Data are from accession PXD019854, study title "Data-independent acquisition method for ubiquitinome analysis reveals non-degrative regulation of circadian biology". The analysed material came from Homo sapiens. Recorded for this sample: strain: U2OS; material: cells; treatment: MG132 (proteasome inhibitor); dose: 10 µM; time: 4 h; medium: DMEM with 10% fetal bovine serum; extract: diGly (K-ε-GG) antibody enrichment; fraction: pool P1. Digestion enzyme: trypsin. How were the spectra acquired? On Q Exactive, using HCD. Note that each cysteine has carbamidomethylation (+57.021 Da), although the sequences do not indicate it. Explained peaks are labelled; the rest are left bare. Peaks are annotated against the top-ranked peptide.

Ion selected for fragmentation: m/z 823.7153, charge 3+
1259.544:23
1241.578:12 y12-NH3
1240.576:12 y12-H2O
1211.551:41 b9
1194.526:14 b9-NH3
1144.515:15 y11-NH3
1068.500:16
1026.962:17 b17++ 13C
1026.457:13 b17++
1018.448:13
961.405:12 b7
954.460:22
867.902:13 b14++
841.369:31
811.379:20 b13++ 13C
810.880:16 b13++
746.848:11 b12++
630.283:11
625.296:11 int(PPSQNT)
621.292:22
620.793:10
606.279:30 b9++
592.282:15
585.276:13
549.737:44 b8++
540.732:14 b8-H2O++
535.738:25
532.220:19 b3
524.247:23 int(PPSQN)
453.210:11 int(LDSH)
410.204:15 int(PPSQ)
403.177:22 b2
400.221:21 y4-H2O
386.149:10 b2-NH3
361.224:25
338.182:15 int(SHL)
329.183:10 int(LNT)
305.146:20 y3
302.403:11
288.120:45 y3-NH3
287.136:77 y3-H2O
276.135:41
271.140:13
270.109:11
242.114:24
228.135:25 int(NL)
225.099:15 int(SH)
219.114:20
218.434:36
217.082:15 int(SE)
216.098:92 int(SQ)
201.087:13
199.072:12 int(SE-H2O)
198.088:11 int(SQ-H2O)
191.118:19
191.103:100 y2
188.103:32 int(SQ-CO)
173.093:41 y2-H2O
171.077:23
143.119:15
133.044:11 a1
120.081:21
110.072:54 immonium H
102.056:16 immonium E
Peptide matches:
* CK(gg)ENLDSHLPPSQNTSELNTA, 0.99
Molecular formula: C100H161N31O40S
Monoisotopic mass: 2468.1238 Da
Mass error: +0.1 ppm
Explained intensity: 68%
Cleavages seen: 11 of 20
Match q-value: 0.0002
Protein match: Cyclin-dependent kinase 6 (CDK6, Q00534)